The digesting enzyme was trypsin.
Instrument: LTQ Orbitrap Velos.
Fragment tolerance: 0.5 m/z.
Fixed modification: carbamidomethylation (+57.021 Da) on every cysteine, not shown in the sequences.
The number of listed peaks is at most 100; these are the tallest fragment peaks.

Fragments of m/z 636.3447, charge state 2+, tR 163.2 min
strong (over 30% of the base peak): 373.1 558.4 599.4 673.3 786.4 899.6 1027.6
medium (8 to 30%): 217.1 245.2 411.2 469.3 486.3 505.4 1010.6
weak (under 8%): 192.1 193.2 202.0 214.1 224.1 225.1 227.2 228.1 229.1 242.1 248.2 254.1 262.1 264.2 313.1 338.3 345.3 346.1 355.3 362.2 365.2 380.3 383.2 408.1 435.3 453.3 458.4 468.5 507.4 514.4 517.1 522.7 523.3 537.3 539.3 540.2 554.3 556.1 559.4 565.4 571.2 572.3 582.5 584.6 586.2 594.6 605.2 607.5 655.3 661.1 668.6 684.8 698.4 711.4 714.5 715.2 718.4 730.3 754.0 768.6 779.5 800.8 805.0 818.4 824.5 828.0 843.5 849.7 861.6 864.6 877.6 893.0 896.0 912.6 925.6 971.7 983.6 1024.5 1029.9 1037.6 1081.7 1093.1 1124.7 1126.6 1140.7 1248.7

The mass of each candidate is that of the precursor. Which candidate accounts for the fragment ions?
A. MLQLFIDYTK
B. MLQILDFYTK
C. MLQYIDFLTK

B
The counts of b and y ions that match are 13 for A, 17 for B and 9 for C.

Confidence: 99%
Fragment annotation:
| m/z | ion |
|---|---|
| 248.2 | y2 |
| 411.2 | y3 |
| 558.4 | y4 |
| 673.3 | y5 |
| 786.4 | y6 |
| 899.6 | y7 |
| 1027.6 | y8 |
| 514.4 | y8(2+) |
| 1140.7 | y9 |
| 245.2 | b2 |
| 373.1 | b3 |
| 486.3 | b4 |
| 599.4 | b5 |
| 714.5 | b6 |
| 861.6 | b7 |
| 1024.5 | b8 |
| 655.3 | y5-H2O |
| 1010.6 | y8-NH3 |
| 505.4 | y8-H2O(2+) |
| 469.3 | b4-NH3 |
| 582.5 | b5-NH3 |
| 843.5 | b7-H2O |
| 217.1 | a2 |
| 458.4 | a4 |
| 559.4 | y4 iso1 |